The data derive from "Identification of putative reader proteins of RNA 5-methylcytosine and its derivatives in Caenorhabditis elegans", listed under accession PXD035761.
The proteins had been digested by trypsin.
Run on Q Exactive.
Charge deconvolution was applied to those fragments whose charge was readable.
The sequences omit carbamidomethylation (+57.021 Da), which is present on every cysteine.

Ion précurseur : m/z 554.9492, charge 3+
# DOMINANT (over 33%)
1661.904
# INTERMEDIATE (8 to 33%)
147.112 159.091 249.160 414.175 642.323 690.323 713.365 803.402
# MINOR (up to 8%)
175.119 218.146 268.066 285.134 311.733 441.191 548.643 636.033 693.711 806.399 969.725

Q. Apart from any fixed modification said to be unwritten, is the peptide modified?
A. No, there is none to report.

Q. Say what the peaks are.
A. 147.11 is y1 | 218.15 is y2 | 642.32 is y5 | 713.37 is y6 | 285.13 is b2 | 414.18 is b3 | 690.32 is b5 | 803.40 is b6

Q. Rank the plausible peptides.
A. FHELYLFAFNYAK
Match confidence: 99%
Not ruled out: none found

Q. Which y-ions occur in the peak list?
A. y1, y2, y5 and y6.

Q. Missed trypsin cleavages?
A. None present.

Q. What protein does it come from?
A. Defective in cullin neddylation protein 1 (dcn-1, Q9U3C8), residues 158 to 170.

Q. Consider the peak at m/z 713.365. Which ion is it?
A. m/z 713.365 is y6: the last 6 residues (AFNYAK), charge 1+.